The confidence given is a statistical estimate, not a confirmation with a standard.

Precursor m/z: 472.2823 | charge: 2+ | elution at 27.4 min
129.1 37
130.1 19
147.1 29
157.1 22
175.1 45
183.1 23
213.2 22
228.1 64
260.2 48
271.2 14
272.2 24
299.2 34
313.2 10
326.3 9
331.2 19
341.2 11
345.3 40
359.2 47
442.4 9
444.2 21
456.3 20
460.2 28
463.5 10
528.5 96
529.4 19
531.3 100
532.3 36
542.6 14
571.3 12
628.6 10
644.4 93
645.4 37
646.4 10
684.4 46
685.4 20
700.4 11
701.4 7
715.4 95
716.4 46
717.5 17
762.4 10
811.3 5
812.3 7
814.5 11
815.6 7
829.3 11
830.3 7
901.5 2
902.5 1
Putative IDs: {"QVAEKQLK": 0.95}
Calculated mass: 942.5498 Da
Bonds covered: 4 of 7
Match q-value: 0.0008
Protein match: Isoform 5 of Dystonin (Dst, Q91ZU6-5)
Protein positions: 1302-1309
Taxon: Mus musculus
Neutral mass: 942.550 Da
Peak assignments:
129.1 37 y1-H2O
130.1 19 ?
147.1 29 y1
157.1 22 ?
175.1 45 ?
183.1 23 ?
213.2 22 ?
228.1 64 b2
260.2 48 y2
271.2 14 a3
272.2 24 ?
299.2 34 b3
313.2 10 ?
326.3 9 ?
331.2 19 ?
341.2 11 ?
345.3 40 ?
359.2 47 y6(2+)
442.4 9 ?
444.2 21 ?
456.3 20 ?
460.2 28 ?
463.5 10 prec-H2O(2+)
528.5 96 ?
529.4 19 ?
531.3 100 ?
532.3 36 ?
542.6 14 ?
571.3 12 ?
628.6 10 ?
644.4 93 ?
645.4 37 y5
646.4 10 y5 isotope
684.4 46 b6
685.4 20 b6 isotope
700.4 11 ?
701.4 7 ?
715.4 95 ?
716.4 46 y6
717.5 17 y6 isotope
762.4 10 ?
811.3 5 ?
812.3 7 ?
814.5 11 ?
815.6 7 ?
829.3 11 ?
830.3 7 ?
901.5 2 ?
902.5 1 ?

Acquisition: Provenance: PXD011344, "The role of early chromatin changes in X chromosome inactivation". Sample species: Mus musculus. Sample details: strain: TX1072 female embryonic stem cell line or derived clone; material: embryonic stem cell nuclear extract; extract: anti-FLAG immunoprecipitation, on-bead digest. Digestion of the proteins employed trypsin. The mass spectrometer used was Orbitrap Fusion, with HCD as the fragmentation method. Low-resolution MS/MS; allow 0.5 m/z on fragment masses.